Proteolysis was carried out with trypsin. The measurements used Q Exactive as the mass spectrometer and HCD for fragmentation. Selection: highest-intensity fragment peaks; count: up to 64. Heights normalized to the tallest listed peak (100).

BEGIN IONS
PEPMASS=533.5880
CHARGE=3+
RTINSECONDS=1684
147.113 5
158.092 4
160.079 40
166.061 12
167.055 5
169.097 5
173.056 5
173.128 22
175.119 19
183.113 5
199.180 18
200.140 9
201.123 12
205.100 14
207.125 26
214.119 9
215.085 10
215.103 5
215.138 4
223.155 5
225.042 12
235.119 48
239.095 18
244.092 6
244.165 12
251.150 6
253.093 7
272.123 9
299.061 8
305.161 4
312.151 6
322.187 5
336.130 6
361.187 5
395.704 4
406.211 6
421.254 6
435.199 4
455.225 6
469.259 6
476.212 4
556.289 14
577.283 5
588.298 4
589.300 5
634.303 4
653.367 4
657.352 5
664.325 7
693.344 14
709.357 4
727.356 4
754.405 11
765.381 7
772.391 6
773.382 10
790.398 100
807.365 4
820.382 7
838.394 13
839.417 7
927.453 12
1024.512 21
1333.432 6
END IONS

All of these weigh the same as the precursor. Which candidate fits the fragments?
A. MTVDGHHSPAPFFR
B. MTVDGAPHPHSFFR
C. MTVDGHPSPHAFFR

Answer: B
b and y ions matched in the spectrum: 4 for A, 10 for B and 4 for C.

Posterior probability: 0.99
Identified fragments:
m/z 158.092: y1-17
m/z 175.119: y1
m/z 205.100: a2
m/z 215.085: b2-18
m/z 244.092: DGA internal
m/z 272.123: VDG internal
m/z 305.161: y2-17
m/z 322.187: y2
m/z 395.704: y6^2
m/z 455.225: y7-18^2
m/z 469.259: y3
m/z 556.289: y4
m/z 634.303: y11^2
m/z 693.344: y5
m/z 772.391: y6-18
m/z 773.382: y6-17
m/z 790.398: y6
m/z 927.453: y7
m/z 1024.512: y8